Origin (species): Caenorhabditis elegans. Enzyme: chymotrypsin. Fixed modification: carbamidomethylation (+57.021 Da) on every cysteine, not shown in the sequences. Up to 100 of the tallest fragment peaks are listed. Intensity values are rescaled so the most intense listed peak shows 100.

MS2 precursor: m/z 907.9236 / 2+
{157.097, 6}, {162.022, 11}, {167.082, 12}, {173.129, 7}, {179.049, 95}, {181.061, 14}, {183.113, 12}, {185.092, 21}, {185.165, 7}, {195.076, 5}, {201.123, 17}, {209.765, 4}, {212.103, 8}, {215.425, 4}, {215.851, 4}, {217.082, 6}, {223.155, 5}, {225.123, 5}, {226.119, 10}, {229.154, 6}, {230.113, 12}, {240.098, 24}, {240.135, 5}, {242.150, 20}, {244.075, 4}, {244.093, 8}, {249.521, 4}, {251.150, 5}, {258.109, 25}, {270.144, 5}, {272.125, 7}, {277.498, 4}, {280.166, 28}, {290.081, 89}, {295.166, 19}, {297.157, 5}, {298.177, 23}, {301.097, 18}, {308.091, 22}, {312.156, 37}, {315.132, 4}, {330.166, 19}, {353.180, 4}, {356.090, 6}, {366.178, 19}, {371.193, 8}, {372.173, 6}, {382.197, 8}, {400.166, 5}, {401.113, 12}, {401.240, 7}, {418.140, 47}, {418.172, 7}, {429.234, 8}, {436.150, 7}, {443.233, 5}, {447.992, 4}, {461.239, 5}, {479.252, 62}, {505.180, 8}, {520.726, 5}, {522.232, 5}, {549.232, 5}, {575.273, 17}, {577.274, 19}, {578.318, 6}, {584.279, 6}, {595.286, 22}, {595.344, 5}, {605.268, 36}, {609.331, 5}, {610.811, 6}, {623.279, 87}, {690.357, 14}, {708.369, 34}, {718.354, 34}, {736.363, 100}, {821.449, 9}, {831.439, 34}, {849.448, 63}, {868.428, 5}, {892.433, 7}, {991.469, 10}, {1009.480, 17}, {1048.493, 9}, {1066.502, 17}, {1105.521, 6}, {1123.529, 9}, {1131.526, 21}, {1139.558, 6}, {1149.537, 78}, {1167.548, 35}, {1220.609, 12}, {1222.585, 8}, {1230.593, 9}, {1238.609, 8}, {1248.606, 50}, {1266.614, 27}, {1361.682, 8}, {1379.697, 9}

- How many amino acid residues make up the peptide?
  15 amino acid residues.

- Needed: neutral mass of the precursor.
  1813.833 Da [(m/z − 1.00728) × 2].

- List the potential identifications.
  EQLDHIICGTVIQEC, 99%

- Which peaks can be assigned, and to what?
  179.049 -> y1, 308.091 -> y2, 436.150 -> y3, 549.232 -> y4, 258.109 -> b2, 371.193 -> b3, 623.279 -> b5, 736.363 -> b6, 849.448 -> b7, 1009.480 -> b8, 1066.502 -> b9, 1167.548 -> b10, 584.279 -> b10 2+, 1266.614 -> b11, 1379.697 -> b12, 690.357 -> b12 2+, 290.081 -> y2-H2O, 418.140 -> y3-H2O, 240.098 -> b2-H2O, 353.180 -> b3-H2O, 605.268 -> b5-H2O, 718.354 -> b6-H2O, 831.439 -> b7-H2O, 991.469 -> b8-H2O, 1048.493 -> b9-H2O, 1149.537 -> b10-H2O, 575.273 -> b10-H2O 2+, 1248.606 -> b11-H2O, 1361.682 -> b12-H2O, 230.113 -> a2, 595.286 -> a5, 708.369 -> a6, 821.449 -> a7, 1139.558 -> a10, 173.129 -> TV-CO internal, 183.113 -> TV-H2O internal, 201.123 -> TV internal, 223.155 -> HI-CO internal, 242.150 -> QL internal, 251.150 -> HI internal, 366.178 -> LDH internal

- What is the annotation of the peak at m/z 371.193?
  The peak at m/z 371.193 is b3: the first 3 residues (EQL), charge 1+.

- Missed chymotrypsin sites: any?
  1 (after L3).

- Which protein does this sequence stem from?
  Probable 3-ketoacyl-CoA thiolase (hadb-1, P34255), residues 68 to 82.